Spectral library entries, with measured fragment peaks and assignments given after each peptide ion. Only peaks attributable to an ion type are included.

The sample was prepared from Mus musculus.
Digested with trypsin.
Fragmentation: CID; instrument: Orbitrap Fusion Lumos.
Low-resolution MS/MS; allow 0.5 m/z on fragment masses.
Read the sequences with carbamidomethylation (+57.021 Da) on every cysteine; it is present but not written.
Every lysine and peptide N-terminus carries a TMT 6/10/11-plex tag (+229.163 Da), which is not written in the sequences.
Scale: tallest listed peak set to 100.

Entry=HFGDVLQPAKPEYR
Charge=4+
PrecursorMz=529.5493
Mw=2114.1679
Ion m/z | Intensity % | annotation
:-: | :-: | :-:
545.53 | 100.00 | y7^2+
513.94 | 58.54 | b7^2+
609.55 | 28.08 | y8^2+
449.93 | 19.23 | b6^2+
393.09 | 14.97 | b5^2+
665.74 | 6.90 | y9^2+
785.31 | 6.32 | b5
343.82 | 6.22 | b4^2+
898.38 | 3.18 | b6
338.05 | 2.88 | y2
715.34 | 2.73 | y10^2+
564.30 | 2.52 | y4
686.36 | 2.07 | b4
899.33 | 1.69 | b6 isotope
786.33 | 1.36 | b5 isotope
//
P(correct): 99%